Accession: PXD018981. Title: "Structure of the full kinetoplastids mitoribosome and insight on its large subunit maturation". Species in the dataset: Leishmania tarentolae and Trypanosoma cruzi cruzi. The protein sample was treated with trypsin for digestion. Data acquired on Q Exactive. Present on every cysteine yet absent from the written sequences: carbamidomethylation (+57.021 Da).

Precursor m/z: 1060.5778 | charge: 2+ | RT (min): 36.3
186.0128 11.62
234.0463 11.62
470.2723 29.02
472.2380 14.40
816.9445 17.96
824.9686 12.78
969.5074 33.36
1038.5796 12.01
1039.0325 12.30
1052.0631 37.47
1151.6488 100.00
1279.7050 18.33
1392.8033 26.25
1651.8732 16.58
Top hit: KEVDQQLQPAEKQKPTPR - fairly high
PTMs: none
Molecular formula: C91H154N28O30
Mass error: +1.2 ppm
Intensity explained: 82%
Bond coverage: 5 of 17
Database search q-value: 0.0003
Neutral mass: 2119.141 Da
Fragment ions:
m/z 470.2723: y4
m/z 1151.6488: y10
m/z 1279.7050: y11 +Q
m/z 1392.8033: y12 +L
m/z 824.9686: y14^2 +QQ
m/z 472.2380: b4
m/z 969.5074: b8
m/z 816.9445: b14-H2O^2
m/z 1052.0631: precursor-NH3^2